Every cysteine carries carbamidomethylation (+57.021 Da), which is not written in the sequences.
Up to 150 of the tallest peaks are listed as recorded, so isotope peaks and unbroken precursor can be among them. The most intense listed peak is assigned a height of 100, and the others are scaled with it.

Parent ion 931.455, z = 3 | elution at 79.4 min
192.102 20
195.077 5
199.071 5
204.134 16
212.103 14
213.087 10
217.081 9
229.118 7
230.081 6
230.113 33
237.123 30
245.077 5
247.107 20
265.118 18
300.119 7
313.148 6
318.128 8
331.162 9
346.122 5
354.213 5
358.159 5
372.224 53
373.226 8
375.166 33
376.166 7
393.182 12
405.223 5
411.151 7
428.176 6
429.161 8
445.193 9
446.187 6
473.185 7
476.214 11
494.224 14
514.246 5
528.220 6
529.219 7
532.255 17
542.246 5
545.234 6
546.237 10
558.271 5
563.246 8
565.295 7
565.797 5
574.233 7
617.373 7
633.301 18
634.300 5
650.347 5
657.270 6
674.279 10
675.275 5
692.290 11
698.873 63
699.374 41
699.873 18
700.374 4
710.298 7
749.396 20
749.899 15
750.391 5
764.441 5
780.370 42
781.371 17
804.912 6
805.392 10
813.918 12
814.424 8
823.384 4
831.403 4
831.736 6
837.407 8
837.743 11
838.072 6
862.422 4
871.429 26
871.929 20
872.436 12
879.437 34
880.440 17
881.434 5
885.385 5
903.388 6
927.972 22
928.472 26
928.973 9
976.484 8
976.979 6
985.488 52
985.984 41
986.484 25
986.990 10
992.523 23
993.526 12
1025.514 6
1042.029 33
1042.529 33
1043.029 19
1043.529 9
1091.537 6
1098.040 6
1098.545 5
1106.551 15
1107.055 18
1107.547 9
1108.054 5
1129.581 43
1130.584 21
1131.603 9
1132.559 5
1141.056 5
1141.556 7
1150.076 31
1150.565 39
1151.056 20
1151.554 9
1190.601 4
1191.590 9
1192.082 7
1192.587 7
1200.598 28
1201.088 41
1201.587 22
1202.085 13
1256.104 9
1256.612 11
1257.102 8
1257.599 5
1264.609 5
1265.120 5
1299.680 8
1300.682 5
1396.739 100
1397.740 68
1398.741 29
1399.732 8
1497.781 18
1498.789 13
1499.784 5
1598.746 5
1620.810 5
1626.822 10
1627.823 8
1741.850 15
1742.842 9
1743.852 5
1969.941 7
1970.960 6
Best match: YTQTSEIDLDETPGIHLVFTCPAGK (near certain)
Modified residues: only the fixed ones
Formula: C123H190N30O42S
Monoisotopic mass: 2791.3375 Da
Matched intensity: 79%
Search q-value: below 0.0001
Protein match: Apolipophorins (100120378, A0A7M7G5E8)
Organism: Nasonia vitripennis
Neutral mass: 2791.343 Da
Matched peaks: y13 (1396.74), y13 M+1 (1397.74), y13++ (698.87), y4 (372.22), y18++ (985.49), y10 (1129.58), y7 (780.37), y13++ M+1 (699.37), y18++ M+1 (985.98), y8 (879.44), y19++ (1042.03), y19++ M+1 (1042.53), internal TQ (230.11), b3-H2O (375.17), y21++ (1150.08), a2 (237.12), y13 M+2 (1398.74), y22++ (1200.60), y17++ M+1 (928.47), y16++ (871.43), y18++ M+2 (986.48), y9 (992.52), y17++ (927.97), y10 M+1 (1130.58), y14++ (749.40), y16++ M+1 (871.93), b2-H2O (247.11), y19++ M+2 (1043.03), b2 (265.12), y13++ M+2 (699.87), y20++ M+1 (1107.06), y14 (1497.78), y6 (633.30), y7 M+1 (781.37), y5 (532.26), y8 M+1 (880.44), y2 (204.13), y14++ M+1 (749.90), y20++ (1106.55), y16 (1741.85), internal TQ-H2O (212.10), b4 (494.22), y14 M+1 (1498.79), y9 M+1 (993.53), y16++ M+2 (872.44), y15++ (813.92), y23-NH3++ M+1 (1256.61), b6-H2O (692.29), b4-H2O (476.21), y15 (1626.82), y18++ M+3 (986.99), y16 M+1 (1742.84), internal SE (217.08), internal TQT (331.16), y22-H2O++ (1191.59), y23-NH3++ (1256.10), internal SEID (445.19), y17++ M+2 (928.97), y19++ M+3 (1043.53), y20++ M+2 (1107.55), y18-H2O++ (976.48), y12 (1299.68), b5-H2O (563.25), y15++ M+1 (814.42), y15 M+1 (1627.82), internal TSE (318.13), y4 M+1 (373.23), y21-H2O++ M+1 (1141.56), internal TSE-H2O (300.12), y10++ (565.30), internal ID (229.12), b3-H2O M+1 (376.17), internal DLDE (473.19), internal PGIHLV (617.37), y22-H2O++ M+2 (1192.59), b6 (710.30), y22-H2O++ M+1 (1192.08), y18-H2O++ M+1 (976.98), y15-H2O++ (804.91), internal QTSE (446.19), y20-NH3++ (1098.04), internal TQT-H2O (313.15), y21-H2O++ (1141.06), y23++ M+1 (1265.12), y23++ (1264.61), internal PGIH (405.22), y6 M+1 (634.30), y12 M+1 (1300.68), y20++ M+3 (1108.05), y14 M+2 (1499.78), internal DET (346.12), y20-NH3++ M+1 (1098.55), internal DE (245.08), y12++ (650.35), y16 M+2 (1743.85), y4-H2O (354.21), internal SE-H2O (199.07), y10++ M+1 (565.80), internal EID (358.16), b7 (823.38), y13++ M+3 (700.37)

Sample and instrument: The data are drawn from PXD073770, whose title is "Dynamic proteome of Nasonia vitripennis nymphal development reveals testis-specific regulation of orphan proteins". Sample source (organism): Nasonia vitripennis. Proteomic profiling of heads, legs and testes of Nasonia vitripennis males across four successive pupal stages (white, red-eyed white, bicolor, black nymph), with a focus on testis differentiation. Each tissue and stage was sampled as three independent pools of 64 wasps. Proteins were digested with trypsin. Acquired on Q Exactive HF.